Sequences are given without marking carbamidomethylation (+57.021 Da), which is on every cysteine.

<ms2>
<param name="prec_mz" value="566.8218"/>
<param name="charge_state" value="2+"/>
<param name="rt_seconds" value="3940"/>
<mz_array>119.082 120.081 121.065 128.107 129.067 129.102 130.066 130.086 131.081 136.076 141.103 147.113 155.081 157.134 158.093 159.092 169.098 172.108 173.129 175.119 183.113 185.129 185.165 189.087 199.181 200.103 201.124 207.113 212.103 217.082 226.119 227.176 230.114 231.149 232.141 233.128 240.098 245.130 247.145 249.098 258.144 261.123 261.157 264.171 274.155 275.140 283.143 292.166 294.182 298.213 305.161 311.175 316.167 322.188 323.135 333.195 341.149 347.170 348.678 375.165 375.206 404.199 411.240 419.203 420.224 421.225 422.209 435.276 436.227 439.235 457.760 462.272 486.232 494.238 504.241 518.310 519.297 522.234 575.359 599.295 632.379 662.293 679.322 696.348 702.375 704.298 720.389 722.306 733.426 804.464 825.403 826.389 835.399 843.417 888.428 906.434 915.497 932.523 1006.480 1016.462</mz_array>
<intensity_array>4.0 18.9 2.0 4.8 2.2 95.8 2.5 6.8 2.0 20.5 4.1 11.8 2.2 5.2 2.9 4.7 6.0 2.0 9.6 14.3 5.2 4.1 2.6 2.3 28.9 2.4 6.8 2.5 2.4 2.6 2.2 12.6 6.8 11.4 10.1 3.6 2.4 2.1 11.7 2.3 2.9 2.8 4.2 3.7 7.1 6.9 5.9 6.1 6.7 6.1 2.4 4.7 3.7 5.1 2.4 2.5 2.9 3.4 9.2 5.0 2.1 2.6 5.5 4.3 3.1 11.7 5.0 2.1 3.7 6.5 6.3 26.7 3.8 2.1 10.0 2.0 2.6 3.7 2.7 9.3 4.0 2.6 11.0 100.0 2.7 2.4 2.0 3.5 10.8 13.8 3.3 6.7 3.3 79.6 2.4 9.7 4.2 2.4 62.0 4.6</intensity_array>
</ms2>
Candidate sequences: {"VTQAGTLPAFK": "confident"}
PTMs: none; Formula: C52H85N13O15; Calculated monoisotopic mass: 1131.6288 Da; Explained intensity: 27%; Bonds covered: 7 of 10; Order not shown by the fragments: V1-T2, G5-T6, P8-A9
Fragment ions: 120.081 -> Imm-F; 129.102 -> y1-H2O; 130.086 -> y1-NH3; 147.113 -> y1; 173.129 -> a2; 183.113 -> b2-H2O; 201.124 -> b2; 294.182 -> y2; 311.175 -> b3-H2O; 439.235 -> b5-H2O; 457.760 -> y9-H2O^2+; 462.272 -> y4; 575.359 -> y5; 733.426 -> y7; 804.464 -> y8; 915.497 -> y9-NH3; 932.523 -> y9

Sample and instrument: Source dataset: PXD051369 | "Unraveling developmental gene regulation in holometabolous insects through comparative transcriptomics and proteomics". The sample comes from Bombyx mori. Recorded for this sample: material: whole animal; time: egg, freshly laid (white); stage: egg. The sample was digested using trypsin. Mass spectrometer: Orbitrap Exploris 480. Fragmentation method: HCD.